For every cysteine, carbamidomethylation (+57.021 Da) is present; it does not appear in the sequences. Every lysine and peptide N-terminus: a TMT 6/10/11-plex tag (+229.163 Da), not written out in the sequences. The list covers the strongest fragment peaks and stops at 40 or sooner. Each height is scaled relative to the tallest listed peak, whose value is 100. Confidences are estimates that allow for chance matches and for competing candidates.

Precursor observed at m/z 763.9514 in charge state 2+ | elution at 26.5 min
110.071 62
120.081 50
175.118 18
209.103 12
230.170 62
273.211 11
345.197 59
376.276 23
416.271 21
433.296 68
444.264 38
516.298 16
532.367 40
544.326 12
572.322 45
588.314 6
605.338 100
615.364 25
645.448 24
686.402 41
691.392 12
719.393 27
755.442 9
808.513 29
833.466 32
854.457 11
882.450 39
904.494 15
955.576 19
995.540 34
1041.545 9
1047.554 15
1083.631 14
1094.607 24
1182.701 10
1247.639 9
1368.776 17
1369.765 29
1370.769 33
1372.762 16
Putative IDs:
* DVQFYLVGK [0.99]
Modified residues: only the fixed ones; Error: -1.8 ppm; Explained intensity: 59%; Bonds covered: 8 of 8; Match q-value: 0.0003; Protein match: ATP synthase gamma chain (atpG, A0A3T1CK81); Precursor neutral mass: 1525.888 Da; Residues whose order the peaks leave open: none
Assignments: y1 = 376.276, y2 = 433.296, y3 = 532.367, y4 = 645.448, y5 = 808.513, y6 = 955.576, y7 = 1083.631, y8 = 1182.701, b1 = 345.197, b2 = 444.264, b3 = 572.322, b4 = 719.393, b5 = 882.450, b6 = 995.540, b7 = 1094.607, a2 = 416.271, a3 = 544.326, a4 = 691.392, a5 = 854.457, precursor-NH3++ = 755.442, imm(F) = 120.081, intact tag = 230.170
Likely co-fragmented peptide: AGGTVAFVDAEHALDPVYAR, charge 3, m/z 763.40; its peaks: y1 = 175.118, b4 = 516.298, y5 = 605.338, b5 = 615.364, b6 = 686.402, b7 = 833.466, y9 = 1041.545, b11 = 1247.639

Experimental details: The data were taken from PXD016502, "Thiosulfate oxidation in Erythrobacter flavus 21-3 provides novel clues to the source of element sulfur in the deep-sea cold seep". Sample organism: Qipengyuania flava. Cells lysed in 8 M urea with sonication, reduced, alkylated and digested with trypsin; TMT labelled; high-pH reversed-phase fractionation into 18 fractions; nanoLC-MS/MS on a Q Exactive Plus with an EASY-nLC 1000. Experimental condition: strain: 21-3; genome: CP032228; material: cells; genotype: wild type; medium: 2216E marine broth in artificial seawater. The proteins had been digested by trypsin. Fragmentation was carried out by HCD, with Q Exactive Plus as the instrument.